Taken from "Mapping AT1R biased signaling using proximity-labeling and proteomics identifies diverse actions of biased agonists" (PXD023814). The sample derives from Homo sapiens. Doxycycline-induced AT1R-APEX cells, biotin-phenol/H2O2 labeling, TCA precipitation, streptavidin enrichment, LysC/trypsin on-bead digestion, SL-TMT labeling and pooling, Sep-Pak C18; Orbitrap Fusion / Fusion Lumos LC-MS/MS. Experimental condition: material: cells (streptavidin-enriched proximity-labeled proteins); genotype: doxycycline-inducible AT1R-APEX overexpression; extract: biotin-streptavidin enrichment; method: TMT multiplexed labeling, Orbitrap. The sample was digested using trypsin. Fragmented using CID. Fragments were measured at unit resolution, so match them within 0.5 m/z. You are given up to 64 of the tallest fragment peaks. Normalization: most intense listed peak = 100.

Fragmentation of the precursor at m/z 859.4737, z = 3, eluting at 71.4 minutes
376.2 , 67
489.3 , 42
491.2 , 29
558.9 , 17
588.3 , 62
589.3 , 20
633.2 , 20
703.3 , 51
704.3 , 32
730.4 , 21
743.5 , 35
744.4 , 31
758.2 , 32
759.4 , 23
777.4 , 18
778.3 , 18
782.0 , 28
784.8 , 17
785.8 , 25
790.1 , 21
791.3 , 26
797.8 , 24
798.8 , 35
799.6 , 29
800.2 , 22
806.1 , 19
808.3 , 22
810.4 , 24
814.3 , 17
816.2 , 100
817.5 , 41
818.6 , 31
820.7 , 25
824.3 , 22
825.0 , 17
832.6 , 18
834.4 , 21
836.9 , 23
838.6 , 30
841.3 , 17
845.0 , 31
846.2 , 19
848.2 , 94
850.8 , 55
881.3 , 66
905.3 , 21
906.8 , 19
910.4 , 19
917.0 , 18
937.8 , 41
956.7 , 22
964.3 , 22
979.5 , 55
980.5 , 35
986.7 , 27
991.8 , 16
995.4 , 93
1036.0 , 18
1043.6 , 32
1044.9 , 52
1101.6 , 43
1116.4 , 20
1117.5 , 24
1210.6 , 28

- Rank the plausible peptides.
  [TMT6plex]-NFPGIFGNQQQHYLDVIK[TMT6plex] (confident)

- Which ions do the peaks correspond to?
  b15 2+ or y15 2+ = 995.4 | y1 = 376.2 | b13 2+ = 881.3 | y3 = 588.3 | y6 = 979.5 | b16 2+ = 1044.9 | y4 = 703.3 | b17 2+ = 1101.6 | y2 = 489.3 | b14 2+ = 937.8 | y6 isotope = 980.5 | b5 = 758.2 | y16 2+ = 1043.6 | b2 = 491.2 | y17 2+ = 1117.5 | y12 2+ = 836.9 | a5 = 730.4 | b6 = 905.3 | y3 isotope = 589.3 | y13 2+ = 910.4 | y7 2+ = 558.9

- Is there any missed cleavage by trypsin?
  Missed cleavages: none.

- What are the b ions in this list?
  b2, b5, b6, b13, b14, b16 and b17.